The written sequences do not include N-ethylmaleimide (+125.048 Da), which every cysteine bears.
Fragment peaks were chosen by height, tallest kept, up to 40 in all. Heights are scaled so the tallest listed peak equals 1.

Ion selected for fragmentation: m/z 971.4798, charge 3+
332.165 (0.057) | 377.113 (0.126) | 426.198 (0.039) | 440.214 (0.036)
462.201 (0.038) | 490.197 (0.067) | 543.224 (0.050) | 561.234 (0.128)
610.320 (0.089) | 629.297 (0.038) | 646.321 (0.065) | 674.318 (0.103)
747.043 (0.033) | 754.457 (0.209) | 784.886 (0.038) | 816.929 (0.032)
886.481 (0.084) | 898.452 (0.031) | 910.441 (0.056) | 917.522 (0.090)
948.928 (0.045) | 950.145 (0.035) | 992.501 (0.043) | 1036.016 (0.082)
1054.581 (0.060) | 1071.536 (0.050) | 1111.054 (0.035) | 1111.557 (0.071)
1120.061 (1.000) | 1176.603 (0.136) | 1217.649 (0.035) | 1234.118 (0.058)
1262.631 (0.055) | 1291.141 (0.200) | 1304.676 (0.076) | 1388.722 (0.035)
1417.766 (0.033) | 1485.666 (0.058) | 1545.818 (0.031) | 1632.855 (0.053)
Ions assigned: 754.457: y7, 917.522: y8 +Y, 1054.581: y9 +H, 1217.649: y10 +Y, 1304.676: y11 +S, 1417.766: y12 +L, 1545.818: y14 +GA, 1632.855: y15 +S, 816.929: y15^2+, 992.501: y18^2+ +STY, 1036.016: y19^2+ +S, 1071.536: y20^2+ +A, 1120.061: y21^2+ +P, 1176.603: y22^2+ +L, 1234.118: y23^2+ +D, 1262.631: y24^2+ +G, 1291.141: y25^2+ +G, 332.165: b3 +ALM[Oxidation], 561.234: b6 +GGD, 674.318: b7 +L, 1111.054: y21-H2O^2+, 1111.557: y21-NH3^2+, 543.224: b6-H2O, 610.320: b7-CH4SO, 646.321: a7, 950.145: prec-CH4SO^3+, 377.113: internal M[Oxidation]GGD
Candidates, best first: {"ALM[Oxidation]GGDLPASSTYSGALSYHYPQAGLIR": "99%"}
Molecular formula: C129H198N34O41S; Cleavages seen: 16 of 27

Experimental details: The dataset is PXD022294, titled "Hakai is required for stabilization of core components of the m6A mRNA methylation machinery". The biological source of the sample is Drosophila melanogaster. Experimental condition: strain: S2R+; material: cells; genotype: control knockdown (lacZ dsRNA). Protein cleavage by trypsin. MS2 spectra: HCD, acquired on Q Exactive Plus.